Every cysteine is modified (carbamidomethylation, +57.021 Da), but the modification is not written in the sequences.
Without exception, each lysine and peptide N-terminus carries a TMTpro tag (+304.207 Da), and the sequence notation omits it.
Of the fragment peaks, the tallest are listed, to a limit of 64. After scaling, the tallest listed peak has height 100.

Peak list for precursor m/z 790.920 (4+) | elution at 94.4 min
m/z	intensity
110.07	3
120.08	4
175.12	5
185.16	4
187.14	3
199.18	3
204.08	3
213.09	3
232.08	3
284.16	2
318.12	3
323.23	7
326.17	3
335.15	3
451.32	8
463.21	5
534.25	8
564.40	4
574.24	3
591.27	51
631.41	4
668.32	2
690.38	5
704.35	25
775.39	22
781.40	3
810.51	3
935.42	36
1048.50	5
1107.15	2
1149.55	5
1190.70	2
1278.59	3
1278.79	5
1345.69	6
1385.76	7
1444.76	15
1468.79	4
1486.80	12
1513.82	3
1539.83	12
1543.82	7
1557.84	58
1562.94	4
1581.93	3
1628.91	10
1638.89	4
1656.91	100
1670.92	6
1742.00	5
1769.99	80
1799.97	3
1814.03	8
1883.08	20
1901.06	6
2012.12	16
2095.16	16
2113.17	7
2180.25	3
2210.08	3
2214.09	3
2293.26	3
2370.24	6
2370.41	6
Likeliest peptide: IVGCTHITAQTAVLIETLCALGAQCR, probability 99%
Modifications: only the fixed ones
Molecular formula: C128[13C]7H231N37[15N]2O41S3
Protein match: S-adenosylhomocysteine hydrolase-like protein 1 (Ahcyl1, B5DFN2)
Position in protein: 101-126
Observed mass: 3159.651 Da
Residues whose order the peaks leave open: I1-Q10
Fragment matches:
  110.07 imm. H
  175.12 y1
  204.08 internal CA-CO
  232.08 internal CA
  318.12 y2-NH3
  335.15 y2
  463.21 y3
  534.25 y4
  574.24 y5-NH3
  591.27 y5
  704.35 y6
  775.39 y7
  935.42 y8
  1048.50 y9
  1149.55 y10
  1278.59 y11
  1385.76 b10
  1468.79 b11-H2O
  1486.80 b11
  1539.83 b12-H2O
  1557.84 b12
  1628.91 a13
  1638.89 b13-H2O
  1656.91 b13
  1742.00 a14
  1769.99 b14
  1883.08 b15
  2012.12 b16
  2095.16 b17-H2O
  2113.17 b17

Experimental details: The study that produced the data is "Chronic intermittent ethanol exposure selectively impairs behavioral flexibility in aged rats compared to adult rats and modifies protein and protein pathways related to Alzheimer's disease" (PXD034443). Sample: Rattus norvegicus. The sample: material: hippocampus; time: young adult (8 weeks old at start); tmt mix: ethanol gavage and water gavage rats; fraction: 2. Digestion was done with trypsin. The experiment used Q Exactive HF as its mass spectrometer.